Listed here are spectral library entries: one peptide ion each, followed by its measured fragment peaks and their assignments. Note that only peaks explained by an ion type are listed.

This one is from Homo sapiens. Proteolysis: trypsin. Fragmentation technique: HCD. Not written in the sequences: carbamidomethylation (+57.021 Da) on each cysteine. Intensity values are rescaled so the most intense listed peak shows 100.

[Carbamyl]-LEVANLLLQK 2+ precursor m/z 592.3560
  101.072; 4.0 Imm-Q
  102.055; 9.7 Imm-E
  129.103; 100.0 a1
  130.087; 9.8 y1-NH3
  143.118; 7.7 int. VA-CO
  147.113; 16.6 y1
  157.097; 95.4 b1
  171.113; 7.1 int. VA
  186.088; 5.8 int. AN
  199.181; 4.2 int. LL-CO
  201.123; 8.2 int. EV-CO
  227.175; 4.8 int. LL
  228.134; 5.2 int. NL
  229.119; 4.1 int. EV
  242.150; 9.7 int. LQ
  257.161; 12.2 y2-H2O
  258.145; 21.9 a2
  275.172; 18.9 y2
  285.156; 8.2 int. VAN
  286.140; 72.8 b2
  299.172; 15.5 int. ANL
  341.219; 9.7 int. NLL
  357.214; 6.3 a3
  370.245; 4.0 y3-H2O
  385.208; 25.4 b3
  388.256; 37.3 y3
  398.240; 6.8 int. VANL
  412.256; 12.6 int. ANLL
  456.246; 11.4 b4
  501.340; 24.8 y4
  570.286; 4.8 b5
  614.424; 12.2 y5
  683.373; 13.4 b6
  711.441; 4.5 y6-NH3
  728.466; 30.3 y6
  782.479; 7.1 y7-NH3
  799.504; 68.4 y7
  881.544; 4.2 y8-NH3
  898.572; 46.1 y8
  1009.603; 3.8 y9-H2O
  1027.616; 22.4 y9
Chance of being right: 0.99

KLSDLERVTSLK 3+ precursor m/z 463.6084
  101.108; 4.0 a1
  129.102; 100.0 y1-H2O
  130.086; 36.9 y1-NH3
  147.113; 41.2 y1
  201.124; 5.0 int. LS
  224.176; 3.5 b2-H2O
  225.160; 6.3 b2-NH3
  242.185; 5.5 b2
  260.197; 6.5 y2
  316.150; 3.4 int. LSD
  347.230; 3.4 y3
  448.274; 4.1 y4
  457.934; 36.6 precursor-NH3³⁺
  473.289; 19.0 y8²⁺
  530.801; 7.7 y9²⁺
  556.309; 4.4 b10-H2O²⁺
  556.805; 7.2 b10-NH3²⁺
  565.315; 10.5 b10²⁺
  574.319; 66.7 y10²⁺
  612.845; 3.9 b11-H2O²⁺
  613.340; 6.2 b11-NH3²⁺
  621.852; 21.8 b11²⁺
  630.862; 75.1 y11²⁺
  1060.593; 5.4 y9
  1112.596; 4.1 b10-NH3
  1147.629; 3.7 y10
Chance of being right: 0.99